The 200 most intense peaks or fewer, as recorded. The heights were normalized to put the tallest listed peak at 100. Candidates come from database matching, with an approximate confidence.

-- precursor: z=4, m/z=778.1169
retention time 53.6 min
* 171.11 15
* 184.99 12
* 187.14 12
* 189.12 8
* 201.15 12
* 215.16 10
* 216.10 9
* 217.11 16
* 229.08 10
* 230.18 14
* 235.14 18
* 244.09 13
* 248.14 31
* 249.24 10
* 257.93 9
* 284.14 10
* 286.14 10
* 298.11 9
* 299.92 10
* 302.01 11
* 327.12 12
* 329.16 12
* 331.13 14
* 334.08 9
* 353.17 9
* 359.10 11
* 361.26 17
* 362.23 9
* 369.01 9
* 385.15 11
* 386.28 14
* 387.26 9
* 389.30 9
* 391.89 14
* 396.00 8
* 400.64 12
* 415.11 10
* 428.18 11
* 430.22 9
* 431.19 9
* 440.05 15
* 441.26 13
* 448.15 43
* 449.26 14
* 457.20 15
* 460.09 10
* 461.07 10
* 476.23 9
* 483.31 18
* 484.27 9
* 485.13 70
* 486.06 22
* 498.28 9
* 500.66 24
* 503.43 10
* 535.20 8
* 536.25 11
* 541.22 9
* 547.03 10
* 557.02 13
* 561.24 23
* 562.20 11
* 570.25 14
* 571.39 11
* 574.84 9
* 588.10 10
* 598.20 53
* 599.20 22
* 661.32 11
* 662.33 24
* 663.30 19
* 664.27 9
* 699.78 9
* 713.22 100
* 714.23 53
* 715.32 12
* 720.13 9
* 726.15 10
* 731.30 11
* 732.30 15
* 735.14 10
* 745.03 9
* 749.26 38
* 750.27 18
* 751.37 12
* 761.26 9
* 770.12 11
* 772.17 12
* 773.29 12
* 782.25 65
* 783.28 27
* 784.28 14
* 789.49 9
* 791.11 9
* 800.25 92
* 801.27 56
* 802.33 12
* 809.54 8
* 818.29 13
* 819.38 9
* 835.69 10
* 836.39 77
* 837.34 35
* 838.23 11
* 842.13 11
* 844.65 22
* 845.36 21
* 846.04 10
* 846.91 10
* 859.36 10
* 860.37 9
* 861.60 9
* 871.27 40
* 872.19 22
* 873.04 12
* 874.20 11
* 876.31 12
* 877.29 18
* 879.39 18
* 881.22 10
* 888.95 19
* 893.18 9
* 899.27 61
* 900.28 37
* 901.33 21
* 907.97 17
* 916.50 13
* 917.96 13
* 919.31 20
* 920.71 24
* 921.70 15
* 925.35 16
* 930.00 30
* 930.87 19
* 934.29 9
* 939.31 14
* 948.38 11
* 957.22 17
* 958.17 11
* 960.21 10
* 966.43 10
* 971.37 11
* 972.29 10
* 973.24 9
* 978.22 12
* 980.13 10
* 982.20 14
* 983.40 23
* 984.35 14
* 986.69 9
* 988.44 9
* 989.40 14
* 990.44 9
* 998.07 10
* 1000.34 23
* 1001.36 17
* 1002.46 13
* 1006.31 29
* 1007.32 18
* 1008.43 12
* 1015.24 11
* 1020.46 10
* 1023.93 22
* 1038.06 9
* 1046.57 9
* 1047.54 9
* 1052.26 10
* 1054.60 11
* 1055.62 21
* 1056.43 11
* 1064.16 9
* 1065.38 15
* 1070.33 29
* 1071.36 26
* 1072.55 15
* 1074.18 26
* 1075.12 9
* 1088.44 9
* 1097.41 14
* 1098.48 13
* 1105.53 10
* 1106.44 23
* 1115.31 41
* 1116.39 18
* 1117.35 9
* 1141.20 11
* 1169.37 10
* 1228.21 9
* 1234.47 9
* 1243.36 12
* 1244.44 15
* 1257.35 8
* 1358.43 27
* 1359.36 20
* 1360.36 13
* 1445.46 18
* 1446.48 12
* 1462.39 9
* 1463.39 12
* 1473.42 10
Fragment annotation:
| m/z | ion |
|---|---|
| 248.14 | y2 |
| 448.15 | y4 |
| 561.24 | y5 |
| 662.33 | y6 |
| 749.26 | y7 |
| 836.39 | y8 |
| 983.40 | y9 |
| 1070.33 | y10 |
| 876.31 | y16 2+ |
| 998.07 | y18 2+ |
| 485.13 | b4 |
| 598.20 | b5 |
| 713.22 | b6 |
| 800.25 | b7 |
| 899.27 | b8 |
| 1000.34 | b9 |
| 1115.31 | b10 |
| 1243.36 | b11 |
| 1358.43 | b12 |
| 1445.46 | b13 |
| 1020.46 | b18 2+ |
| 369.01 | b3-NH3 |
| 782.25 | b7-H2O |
| 930.00 | b17-H2O 2+ |
| 449.26 | y4 M+1 |
| 486.06 | b4 M+1 |
| 562.20 | y5 M+1 |
| 599.20 | b5 M+1 |
| 714.23 | b6 M+1 |
| 750.27 | y7 M+1 |
| 783.28 | b7-H2O M+1 |
| 801.27 | b7 M+1 |
| 837.34 | y8 M+1 |
| 900.28 | b8 M+1 |
| 984.35 | y9 M+1 |
| 1001.36 | b9 M+1 |
| 1116.39 | b10 M+1 |
| 1359.36 | b12 M+1 |
| 1446.48 | b13 M+1 |
ID: (+57.02)-RDGVLDSVTDQDSKDSTYSM(+15.99)SSTLSLTK (confidence 40%) / RD(+57.02)GVLDSVTDQDSKDSTYSM(+15.99)SSTLSLTK (confidence 30%) / anything else (confidence 30%)
Precursor neutral mass: 3108.438 Da

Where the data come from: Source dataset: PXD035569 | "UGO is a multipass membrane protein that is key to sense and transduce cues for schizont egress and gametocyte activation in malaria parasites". Taxonomy: Plasmodium berghei ANKA. The sample: strain: ANKA; material: purified gametocytes; extract: co-immunoprecipitation, on-bead trypsin digest. Cleaved with trypsin. Instrument = Orbitrap Fusion Lumos. Expect fragment mass errors of up to 0.5 m/z.